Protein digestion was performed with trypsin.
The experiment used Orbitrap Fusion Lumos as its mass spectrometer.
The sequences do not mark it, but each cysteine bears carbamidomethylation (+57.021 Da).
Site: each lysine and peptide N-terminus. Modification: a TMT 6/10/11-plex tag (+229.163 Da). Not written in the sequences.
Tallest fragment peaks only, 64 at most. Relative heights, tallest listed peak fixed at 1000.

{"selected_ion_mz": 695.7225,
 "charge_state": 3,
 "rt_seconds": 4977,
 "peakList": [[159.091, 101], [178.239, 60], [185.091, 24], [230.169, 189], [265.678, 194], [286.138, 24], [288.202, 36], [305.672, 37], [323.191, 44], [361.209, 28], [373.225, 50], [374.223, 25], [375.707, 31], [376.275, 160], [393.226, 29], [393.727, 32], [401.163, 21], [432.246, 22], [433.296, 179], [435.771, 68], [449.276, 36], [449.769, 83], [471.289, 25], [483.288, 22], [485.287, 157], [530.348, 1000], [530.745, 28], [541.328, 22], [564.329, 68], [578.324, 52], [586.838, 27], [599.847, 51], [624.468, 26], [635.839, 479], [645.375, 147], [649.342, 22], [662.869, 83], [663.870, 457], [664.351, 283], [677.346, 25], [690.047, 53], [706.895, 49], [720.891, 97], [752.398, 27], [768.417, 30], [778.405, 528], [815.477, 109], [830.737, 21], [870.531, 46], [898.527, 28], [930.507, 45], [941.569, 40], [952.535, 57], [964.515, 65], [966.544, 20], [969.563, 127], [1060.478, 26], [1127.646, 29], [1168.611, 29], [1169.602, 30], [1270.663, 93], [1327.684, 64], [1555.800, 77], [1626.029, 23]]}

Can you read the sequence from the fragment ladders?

The neutral mass of the precursor (m/z 695.7225, 3+) is 2084.146 Da.

y series | from C-terminus | start H2O + H+ (19.018):
y1 376.275: +357.257 = K(+229.16)
y2 433.296: +57.021 = G
y3 530.348: +97.052 = P
y4 645.375: +115.027 = D
y6 815.477: +170.102 = maybe A + V, or G + L/I; order not shown
y7 930.507: +115.030 = D
Last y -> MH+ (whole peptide): 1154.65 = a gap of unknown composition

b series, reading in from the N-terminus, initial value a proton (1.007):
b 898.527: +897.520 = a gap of unknown composition
b 969.563: +71.036 = A
b 1270.663: +301.100 = maybe D + W; order not shown
b 1327.684: +57.021 = G
b 1555.800: +228.116 = maybe D + L/I, or E + V; order not shown
Subtracting water and the last b ion from MH+: 511.34 = a gap of unknown composition

Between the cleavages of b 969.563 and y 930.507, by the precursor mass: 186.09 = W
Between the cleavages of b 1327.684 and y 645.375, by the precursor mass: 113.10 = L/I

Together the steps give {897.520}AWDGLDPGK, with each open stretch written as its mass. I and L are not distinguished.

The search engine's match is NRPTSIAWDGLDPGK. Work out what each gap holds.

[TMT6plex]-NRPTSI weighs 897.524, for the gap of 897.520.
Calculated mass 2084.142 Da; observed 2084.146 Da.

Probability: 0.99
Annotation:
530.348,y3
778.405,b12(2+)
635.839,b9(2+)
664.351,b10(2+)
265.678,y3(2+)
230.169,tag ion
433.296,y2
376.275,y1
485.287,b7(2+)
645.375,y4
969.563,b7
815.477,y6
159.091,W immonium
720.891,b11(2+)
1270.663,b9
449.769,b6(2+)
1555.800,b12
1327.684,b10
952.535,b7-NH3
690.047,precursor-NH3(3+)
578.324,b8(2+)
870.531,a6
930.507,y7
323.191,y4(2+)
941.569,a7
768.417,b5-NH3
1169.602,y9-H2O
393.226,b5(2+)
898.527,b6
286.138,int. PTS
483.288,b2-NH3
401.163,int. DGLD